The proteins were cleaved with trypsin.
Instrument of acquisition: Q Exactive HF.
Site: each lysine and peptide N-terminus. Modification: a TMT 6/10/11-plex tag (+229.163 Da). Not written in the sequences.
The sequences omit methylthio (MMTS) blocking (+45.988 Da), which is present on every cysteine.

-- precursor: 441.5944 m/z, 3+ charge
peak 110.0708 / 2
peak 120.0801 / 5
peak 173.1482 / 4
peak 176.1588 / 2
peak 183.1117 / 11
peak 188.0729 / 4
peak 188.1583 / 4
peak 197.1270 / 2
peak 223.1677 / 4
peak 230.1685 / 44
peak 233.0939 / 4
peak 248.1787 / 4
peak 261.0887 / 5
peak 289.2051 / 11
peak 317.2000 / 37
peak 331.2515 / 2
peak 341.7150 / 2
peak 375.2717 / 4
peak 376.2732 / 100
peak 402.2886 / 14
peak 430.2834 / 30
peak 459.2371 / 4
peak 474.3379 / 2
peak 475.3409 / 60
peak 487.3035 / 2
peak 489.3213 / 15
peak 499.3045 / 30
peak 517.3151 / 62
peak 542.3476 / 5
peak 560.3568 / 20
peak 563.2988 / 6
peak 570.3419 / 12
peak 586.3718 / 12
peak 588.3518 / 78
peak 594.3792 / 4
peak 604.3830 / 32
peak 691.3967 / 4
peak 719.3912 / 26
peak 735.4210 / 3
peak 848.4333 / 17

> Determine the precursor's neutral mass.
1321.761 Da, which is the difference m/z − 1.00728 multiplied by 3.

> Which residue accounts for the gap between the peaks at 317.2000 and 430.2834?
The distance between the peaks is 113.0834, which fits the residue mass of leucine or isoleucine (L/I), 113.0841.

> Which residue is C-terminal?
The residue is lysine (K).

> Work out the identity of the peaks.
376.2732: y1, 588.3518: b4, 517.3151: b3, 475.3409: y2, 230.1685: intact tag, 317.2000: b1, 604.3830: y3, 499.3045: b3-H2O, 430.2834: b2, 719.3912: b5, 560.3568: a4, 848.4333: b6, 489.3213: a3, 402.2886: a2, 586.3718: y3-H2O, 570.3419: b4-H2O, 289.2051: a1, 261.0887: ME internal, 233.0939: ME-CO internal, 691.3967: a5, 735.4210: y4

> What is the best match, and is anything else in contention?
{"SLSAMEVK": "confident, 99%"}

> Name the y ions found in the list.
y1, y2, y3 and y4.

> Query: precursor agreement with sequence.
The expected m/z is 441.5966, making the error -5.1 ppm.